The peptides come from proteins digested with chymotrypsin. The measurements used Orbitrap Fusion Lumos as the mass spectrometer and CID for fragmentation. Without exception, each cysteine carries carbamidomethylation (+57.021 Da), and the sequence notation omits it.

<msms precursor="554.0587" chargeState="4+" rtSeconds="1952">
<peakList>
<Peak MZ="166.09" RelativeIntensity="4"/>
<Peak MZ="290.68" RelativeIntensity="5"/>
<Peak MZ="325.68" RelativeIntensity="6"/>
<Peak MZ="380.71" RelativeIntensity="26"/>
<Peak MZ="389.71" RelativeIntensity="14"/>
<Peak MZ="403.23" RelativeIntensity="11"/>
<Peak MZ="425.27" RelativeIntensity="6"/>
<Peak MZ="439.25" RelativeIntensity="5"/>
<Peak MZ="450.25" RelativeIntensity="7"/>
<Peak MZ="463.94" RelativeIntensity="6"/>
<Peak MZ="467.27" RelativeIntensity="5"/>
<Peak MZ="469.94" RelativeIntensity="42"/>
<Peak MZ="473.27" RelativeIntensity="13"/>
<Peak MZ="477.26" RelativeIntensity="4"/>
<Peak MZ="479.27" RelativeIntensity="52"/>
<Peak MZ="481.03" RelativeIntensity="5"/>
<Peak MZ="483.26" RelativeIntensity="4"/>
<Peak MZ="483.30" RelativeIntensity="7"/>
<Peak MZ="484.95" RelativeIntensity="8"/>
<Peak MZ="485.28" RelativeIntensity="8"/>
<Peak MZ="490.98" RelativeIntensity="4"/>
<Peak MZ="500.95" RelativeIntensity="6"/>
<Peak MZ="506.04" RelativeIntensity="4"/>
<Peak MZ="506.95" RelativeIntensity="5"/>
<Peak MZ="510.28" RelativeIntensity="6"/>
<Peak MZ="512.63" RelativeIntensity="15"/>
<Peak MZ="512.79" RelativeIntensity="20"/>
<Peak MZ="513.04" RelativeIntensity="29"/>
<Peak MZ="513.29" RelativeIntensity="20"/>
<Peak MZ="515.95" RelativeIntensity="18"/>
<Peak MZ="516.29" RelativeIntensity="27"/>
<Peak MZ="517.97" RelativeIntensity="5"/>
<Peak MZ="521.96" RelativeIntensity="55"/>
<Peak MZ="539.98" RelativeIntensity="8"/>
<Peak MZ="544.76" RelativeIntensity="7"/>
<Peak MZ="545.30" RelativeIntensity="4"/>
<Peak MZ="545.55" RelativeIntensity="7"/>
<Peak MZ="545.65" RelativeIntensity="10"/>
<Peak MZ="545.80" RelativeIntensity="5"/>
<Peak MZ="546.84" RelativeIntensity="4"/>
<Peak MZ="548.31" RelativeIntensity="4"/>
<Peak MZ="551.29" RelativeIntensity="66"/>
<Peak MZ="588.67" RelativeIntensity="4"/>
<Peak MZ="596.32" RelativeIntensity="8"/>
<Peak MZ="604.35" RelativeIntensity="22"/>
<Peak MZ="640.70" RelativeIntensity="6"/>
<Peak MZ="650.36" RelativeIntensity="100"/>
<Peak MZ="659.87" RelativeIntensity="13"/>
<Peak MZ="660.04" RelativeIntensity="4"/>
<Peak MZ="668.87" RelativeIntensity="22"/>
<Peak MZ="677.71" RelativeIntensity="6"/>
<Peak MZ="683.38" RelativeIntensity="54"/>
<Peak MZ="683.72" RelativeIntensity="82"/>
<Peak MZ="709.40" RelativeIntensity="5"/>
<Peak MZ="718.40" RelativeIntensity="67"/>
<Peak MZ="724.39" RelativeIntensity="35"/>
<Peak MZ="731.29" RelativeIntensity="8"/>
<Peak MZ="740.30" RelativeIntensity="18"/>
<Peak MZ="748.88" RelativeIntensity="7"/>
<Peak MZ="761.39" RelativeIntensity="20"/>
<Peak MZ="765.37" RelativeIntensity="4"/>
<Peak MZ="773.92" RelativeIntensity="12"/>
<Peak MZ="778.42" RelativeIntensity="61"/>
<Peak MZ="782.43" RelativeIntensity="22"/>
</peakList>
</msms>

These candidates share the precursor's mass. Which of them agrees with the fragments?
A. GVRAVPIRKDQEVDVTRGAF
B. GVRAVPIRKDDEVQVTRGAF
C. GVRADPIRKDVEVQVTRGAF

Candidate B.

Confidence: 99%
Explained peaks: 166.09 = y1, 450.25 = y4, 551.29 = y5, 650.36 = y6, 325.68 = y6²⁺, 778.42 = y7, 389.71 = y7²⁺, 439.25 = y8²⁺, 545.30 = y14³⁺, 483.30 = b5, 290.68 = b6²⁺, 425.27 = b8²⁺, 546.84 = b10²⁺, 604.35 = b11²⁺, 403.23 = b11³⁺, 668.87 = b12²⁺, 718.40 = b13²⁺, 479.27 = b13³⁺, 782.43 = b14²⁺, 521.96 = b14³⁺, 588.67 = b16³⁺, 640.70 = b17³⁺, 683.38 = b19³⁺, 761.39 = y7-NH3, 380.71 = y7-H2O²⁺, 659.87 = b12-H2O²⁺, 709.40 = b13-H2O²⁺, 773.92 = b14-NH3²⁺, 485.28 = int(QVTR), 683.72 = b19³⁺ 13C